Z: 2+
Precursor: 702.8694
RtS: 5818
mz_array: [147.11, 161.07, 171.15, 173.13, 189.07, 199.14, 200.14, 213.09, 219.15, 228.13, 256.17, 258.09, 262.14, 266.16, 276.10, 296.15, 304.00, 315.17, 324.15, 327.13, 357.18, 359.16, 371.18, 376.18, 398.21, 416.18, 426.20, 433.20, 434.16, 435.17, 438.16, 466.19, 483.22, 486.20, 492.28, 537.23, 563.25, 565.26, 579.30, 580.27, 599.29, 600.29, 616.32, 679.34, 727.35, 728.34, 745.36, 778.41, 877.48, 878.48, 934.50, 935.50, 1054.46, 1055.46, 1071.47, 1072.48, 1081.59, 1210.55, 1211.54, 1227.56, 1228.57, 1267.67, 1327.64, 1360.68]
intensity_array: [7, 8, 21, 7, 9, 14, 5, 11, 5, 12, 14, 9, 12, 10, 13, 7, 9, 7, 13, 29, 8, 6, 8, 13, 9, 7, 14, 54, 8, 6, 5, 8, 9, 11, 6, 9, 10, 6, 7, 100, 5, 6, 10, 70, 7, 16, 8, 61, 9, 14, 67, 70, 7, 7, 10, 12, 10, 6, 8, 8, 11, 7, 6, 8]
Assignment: HWEFLISPFTK, probability 90%
PTMs: none; Formula: C70H97N15O16; Intensity explained: 7%; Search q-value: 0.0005; From protein: Family with sequence similarity 185 member A (fam185a, E7FCG2); Residues: 48-58; Organism: Danio rerio; Order not fixed by the main ion series: E3-L5, I6-S7, P8-F9
Matched peaks: 147.11 -> y1, 492.28 -> y4, 1081.59 -> y9, 1267.67 -> y10, 324.15 -> b2, 357.18 -> b5^2+, 579.30 -> b9^2+, 296.15 -> a2

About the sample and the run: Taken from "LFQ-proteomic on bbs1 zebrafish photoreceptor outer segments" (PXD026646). Species: Danio rerio. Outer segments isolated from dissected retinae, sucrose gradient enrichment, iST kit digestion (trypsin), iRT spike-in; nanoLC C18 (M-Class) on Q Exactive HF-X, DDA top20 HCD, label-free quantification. Conditions of this sample: material: photoreceptor outer segments (retina); genotype: bbs1 knockout; time: adult, 5 months; extract: sucrose gradient enriched outer segments. The digest was prepared with trypsin. Precursors were fragmented using HCD.